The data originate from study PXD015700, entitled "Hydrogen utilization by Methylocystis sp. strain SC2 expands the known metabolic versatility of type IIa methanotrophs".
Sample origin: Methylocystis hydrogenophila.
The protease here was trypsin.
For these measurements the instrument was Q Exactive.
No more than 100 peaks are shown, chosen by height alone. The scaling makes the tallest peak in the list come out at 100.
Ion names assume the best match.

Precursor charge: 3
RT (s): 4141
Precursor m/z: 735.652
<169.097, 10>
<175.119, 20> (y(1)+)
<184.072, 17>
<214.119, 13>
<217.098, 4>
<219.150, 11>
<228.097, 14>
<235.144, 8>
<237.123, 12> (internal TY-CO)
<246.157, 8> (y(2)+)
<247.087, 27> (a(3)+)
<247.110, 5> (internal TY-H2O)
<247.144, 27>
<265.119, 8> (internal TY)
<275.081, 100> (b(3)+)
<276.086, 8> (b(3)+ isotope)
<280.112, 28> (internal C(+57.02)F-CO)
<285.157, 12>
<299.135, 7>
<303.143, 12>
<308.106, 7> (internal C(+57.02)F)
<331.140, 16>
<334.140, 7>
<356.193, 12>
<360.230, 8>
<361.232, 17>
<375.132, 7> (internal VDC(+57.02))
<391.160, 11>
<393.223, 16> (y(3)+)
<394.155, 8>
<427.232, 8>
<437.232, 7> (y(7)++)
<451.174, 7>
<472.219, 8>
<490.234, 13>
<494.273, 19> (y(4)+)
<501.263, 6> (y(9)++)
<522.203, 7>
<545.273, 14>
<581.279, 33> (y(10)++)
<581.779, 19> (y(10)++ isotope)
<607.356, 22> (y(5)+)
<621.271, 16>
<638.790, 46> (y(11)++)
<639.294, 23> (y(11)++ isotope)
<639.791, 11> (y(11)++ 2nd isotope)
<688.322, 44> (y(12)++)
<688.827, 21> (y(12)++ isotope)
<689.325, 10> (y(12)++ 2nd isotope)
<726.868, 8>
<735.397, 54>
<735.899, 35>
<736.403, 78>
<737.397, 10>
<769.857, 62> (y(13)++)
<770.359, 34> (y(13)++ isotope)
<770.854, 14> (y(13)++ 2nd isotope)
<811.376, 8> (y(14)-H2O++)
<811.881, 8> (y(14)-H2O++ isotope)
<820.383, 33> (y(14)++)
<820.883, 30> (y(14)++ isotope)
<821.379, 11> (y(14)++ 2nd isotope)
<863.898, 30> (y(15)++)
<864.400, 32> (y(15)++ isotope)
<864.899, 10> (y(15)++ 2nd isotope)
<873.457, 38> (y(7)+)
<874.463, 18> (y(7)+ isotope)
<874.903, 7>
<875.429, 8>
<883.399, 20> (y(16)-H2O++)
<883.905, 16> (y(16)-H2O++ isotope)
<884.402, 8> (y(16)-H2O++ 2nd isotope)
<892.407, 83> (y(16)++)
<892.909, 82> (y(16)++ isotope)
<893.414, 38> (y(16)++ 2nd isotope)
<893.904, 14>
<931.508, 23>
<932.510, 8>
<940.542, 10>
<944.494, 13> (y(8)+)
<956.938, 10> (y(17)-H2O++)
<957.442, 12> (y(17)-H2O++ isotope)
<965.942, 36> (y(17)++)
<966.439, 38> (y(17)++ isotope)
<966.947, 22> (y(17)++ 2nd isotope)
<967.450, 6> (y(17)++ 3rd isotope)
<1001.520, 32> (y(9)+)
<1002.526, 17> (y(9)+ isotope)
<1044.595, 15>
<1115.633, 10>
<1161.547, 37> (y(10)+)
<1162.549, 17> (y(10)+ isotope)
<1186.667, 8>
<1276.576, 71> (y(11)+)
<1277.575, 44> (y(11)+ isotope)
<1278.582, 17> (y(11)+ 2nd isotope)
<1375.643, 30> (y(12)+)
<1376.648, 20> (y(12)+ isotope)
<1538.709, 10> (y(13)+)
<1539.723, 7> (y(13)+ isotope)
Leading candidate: GGC(+57.02)FGSTYVDC(+57.02)GAHELTFAR
Probability correct: 0.99
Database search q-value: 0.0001
Likely interfering peptide: AAAAAAIDAVIDGITK (2+, m/z 735.91): b(3)+ 214.119; b(4)+ 285.157; b(5)+ 356.193; b(6)+ 427.232; y(9)+ 931.508; y(10)+ 1044.595; y(11)+ 1115.633; y(12)+ 1186.667